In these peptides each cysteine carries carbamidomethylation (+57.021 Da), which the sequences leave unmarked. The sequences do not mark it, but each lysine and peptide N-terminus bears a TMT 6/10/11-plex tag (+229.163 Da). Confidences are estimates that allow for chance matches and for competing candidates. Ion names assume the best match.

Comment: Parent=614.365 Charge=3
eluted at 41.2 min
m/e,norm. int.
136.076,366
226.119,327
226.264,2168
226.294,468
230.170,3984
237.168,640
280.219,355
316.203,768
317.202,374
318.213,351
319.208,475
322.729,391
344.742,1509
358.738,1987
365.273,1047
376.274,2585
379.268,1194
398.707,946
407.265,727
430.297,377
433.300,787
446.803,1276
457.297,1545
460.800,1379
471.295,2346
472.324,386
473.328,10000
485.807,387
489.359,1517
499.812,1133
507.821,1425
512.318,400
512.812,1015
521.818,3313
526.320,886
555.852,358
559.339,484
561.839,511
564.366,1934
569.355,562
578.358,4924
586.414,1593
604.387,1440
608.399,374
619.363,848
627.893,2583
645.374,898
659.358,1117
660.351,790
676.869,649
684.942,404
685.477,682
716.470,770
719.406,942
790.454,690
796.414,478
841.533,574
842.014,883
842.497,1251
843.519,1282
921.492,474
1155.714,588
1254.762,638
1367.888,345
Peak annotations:
  376.274 y1+
  489.359 y2+
  604.387 y3+
  719.406 y4+
  790.454 y5+
  921.492 y6+
  322.729 b2++
  379.268 b3++
  460.800 b4++
  526.320 b5++
  561.839 b6++
  619.363 b7++
  676.869 b8++
  472.324 y2-NH3+
  136.076 imm. Y
  230.170 whole tag
Candidates, best first:
* KGLYMAN[Deamidated]DLK 99%
Modifications: deamidation on N7
Molecular formula: C75[13C]12H144N15[15N]3O22S
Calculated monoisotopic mass: 1840.0737 Da
From protein: Glutathione S-transferase kappa 1 (GSTK1, Q9Y2Q3)
Organism: Homo sapiens
Precursor neutral mass: 1840.073 Da
Residues the ladder does not order: K1-G2

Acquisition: Species: Homo sapiens. Sample details: strain: SaOS-2; material: osteosarcoma cells; tmt mix: MST4 overexpression and empty vector control, three replicates each. Digestion: trypsin. The peptide ions were fragmented by HCD; the mass spectrometer was Orbitrap Fusion.